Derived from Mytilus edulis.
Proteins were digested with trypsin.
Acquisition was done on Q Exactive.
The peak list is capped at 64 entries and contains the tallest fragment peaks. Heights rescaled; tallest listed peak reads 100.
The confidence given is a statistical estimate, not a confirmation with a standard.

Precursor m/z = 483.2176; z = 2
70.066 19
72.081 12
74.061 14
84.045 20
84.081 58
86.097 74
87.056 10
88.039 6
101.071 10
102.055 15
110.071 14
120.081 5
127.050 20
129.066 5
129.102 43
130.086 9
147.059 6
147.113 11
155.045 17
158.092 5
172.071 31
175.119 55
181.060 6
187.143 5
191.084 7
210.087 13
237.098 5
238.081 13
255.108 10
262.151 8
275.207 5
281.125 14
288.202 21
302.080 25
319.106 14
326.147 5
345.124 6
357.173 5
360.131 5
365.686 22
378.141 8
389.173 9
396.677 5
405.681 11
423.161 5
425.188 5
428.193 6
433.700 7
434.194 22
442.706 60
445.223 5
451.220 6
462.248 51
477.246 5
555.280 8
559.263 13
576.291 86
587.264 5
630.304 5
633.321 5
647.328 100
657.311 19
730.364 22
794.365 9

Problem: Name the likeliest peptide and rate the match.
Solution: GNM(ox)ANC(pam)IR - highly likely, 90%

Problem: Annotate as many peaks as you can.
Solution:
| m/z | ion |
|---|---|
| 86.097 | immonium L/I |
| 87.056 | immonium N |
| 155.045 | b2-NH3 |
| 158.092 | y1-NH3 |
| 172.071 | b2 |
| 175.119 | y1 |
| 255.108 | b3-CH4SO |
| 288.202 | y2 |
| 302.080 | b3-NH3 |
| 319.106 | b3 |
| 326.147 | b4-CH4SO |
| 360.131 | int ANC(pam) |
| 389.173 | y6-NH3++ |
| 445.223 | y3-NH3 |
| 451.220 | precursor-CH4SO++ |
| 462.248 | y3 |
| 559.263 | y4-NH3 |
| 576.291 | y4 |
| 630.304 | y5-NH3 |
| 647.328 | y5 |
| 730.364 | y6-CH4SO |
| 794.365 | y6 |

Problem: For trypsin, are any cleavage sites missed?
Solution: Zero.

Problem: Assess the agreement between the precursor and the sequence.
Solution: The m/z should be 483.2182 in theory, so the error is -1.3 ppm.

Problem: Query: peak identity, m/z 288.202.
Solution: The peak at m/z 288.202 is the ion y2, which here means the last 2 residues (IR), charge 1+.